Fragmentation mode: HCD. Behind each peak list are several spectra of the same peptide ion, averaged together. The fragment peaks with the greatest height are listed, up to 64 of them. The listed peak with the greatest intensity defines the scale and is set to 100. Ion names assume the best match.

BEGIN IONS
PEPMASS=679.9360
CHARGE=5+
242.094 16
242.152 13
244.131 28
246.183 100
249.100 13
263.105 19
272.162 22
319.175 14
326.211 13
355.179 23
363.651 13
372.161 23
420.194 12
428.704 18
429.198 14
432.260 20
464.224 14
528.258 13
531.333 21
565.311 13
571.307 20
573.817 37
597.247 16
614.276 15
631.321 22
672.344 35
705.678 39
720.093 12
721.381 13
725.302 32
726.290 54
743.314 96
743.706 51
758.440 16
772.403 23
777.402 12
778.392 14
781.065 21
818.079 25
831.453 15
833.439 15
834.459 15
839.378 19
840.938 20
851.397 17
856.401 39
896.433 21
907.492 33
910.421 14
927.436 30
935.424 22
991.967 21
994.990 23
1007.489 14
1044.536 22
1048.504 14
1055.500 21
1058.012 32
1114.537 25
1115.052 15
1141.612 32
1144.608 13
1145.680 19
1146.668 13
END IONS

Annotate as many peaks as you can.
242.152: int(QL) | 246.183: y2 | 249.100: b2-NH3 | 272.162: int(ALS) | 363.651: b6-NH3++ | 372.161: b6++ | 420.194: b7-NH3++ | 428.704: b7++ | 429.198: b3 | 464.224: b8++ | 528.258: b9++ | 571.307: y10++ | 597.247: b5-NH3 | 614.276: b5 | 705.678: y19+++ | 725.302: b6-H2O | 726.290: b6-NH3 | 743.314: b6 | 772.403: y14++ | 781.065: y21+++ | 833.439: y7-NH3 | 839.378: b7-NH3 | 840.938: y15++ | 856.401: b7 | 907.492: y8 | 910.421: b8-NH3 | 927.436: b8 | 1007.489: y18++ | 1055.500: b9 | 1058.012: y19++ | 1141.612: y10

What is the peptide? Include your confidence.
QHYANELAQLITDSMHALSMPHGQFTIDVK (prob. 0.99)

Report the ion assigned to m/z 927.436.
It is b8 at m/z 927.436: the first 8 residues (QHYANELA), charge 1+.